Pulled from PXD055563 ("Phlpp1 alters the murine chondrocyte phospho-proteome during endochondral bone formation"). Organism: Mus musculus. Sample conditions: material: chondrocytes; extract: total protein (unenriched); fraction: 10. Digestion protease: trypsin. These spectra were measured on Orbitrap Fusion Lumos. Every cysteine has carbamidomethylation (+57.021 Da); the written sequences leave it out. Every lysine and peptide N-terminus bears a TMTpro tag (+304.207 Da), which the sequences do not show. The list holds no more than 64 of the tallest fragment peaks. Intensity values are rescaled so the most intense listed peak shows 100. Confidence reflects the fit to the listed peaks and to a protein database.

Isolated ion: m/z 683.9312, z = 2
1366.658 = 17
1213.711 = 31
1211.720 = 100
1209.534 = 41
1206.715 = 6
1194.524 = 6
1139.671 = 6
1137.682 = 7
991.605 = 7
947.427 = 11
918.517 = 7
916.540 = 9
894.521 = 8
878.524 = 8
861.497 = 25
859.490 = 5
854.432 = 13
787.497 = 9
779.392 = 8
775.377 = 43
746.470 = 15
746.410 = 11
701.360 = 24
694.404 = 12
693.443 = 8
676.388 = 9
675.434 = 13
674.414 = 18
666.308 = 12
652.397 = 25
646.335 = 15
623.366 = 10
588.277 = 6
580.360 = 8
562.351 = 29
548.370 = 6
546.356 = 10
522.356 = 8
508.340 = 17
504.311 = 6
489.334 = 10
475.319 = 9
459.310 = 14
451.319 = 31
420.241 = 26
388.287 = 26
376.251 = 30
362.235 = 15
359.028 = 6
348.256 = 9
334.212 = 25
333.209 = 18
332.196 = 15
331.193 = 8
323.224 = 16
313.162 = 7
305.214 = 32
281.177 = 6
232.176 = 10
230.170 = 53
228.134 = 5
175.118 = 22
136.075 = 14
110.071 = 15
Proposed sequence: ALGQLEK (prob. 99%)
Modifications: only the fixed ones
Elemental formula: C49[13C]14H109N11[15N]4O17
Calculated mass: 1365.8477 Da
Mass error: +0.1 ppm
Share of listed intensity explained: 24%
Source protein: Spliceosome associated factor 3, U4/U6 recycling protein (Sart3, Q9JLI8)
Organism: Mus musculus
Measured neutral mass: 1365.848 Da
Order not shown by the fragments: none
Assigned peaks: y1 = 451.319 | y2 = 580.360 | y3 = 693.443 | y5 = 878.524 | y6 = 991.605 | b1 = 376.251 | b2 = 489.334 | b3 = 546.356 | b4 = 674.414 | b5 = 787.497 | b6 = 916.540 | y2-H2O = 562.351 | y3-H2O = 675.434 | y5-NH3 = 861.497 | a1 = 348.256 | cleaved tag = 305.214
Probably mixed in: GLSLADGK [z=2] - b2 = 475.319 | y2 = 508.340 | y3 = 623.366 | y4 = 694.404 | b5 = 746.470 | y6 = 894.521 | b7 = 918.517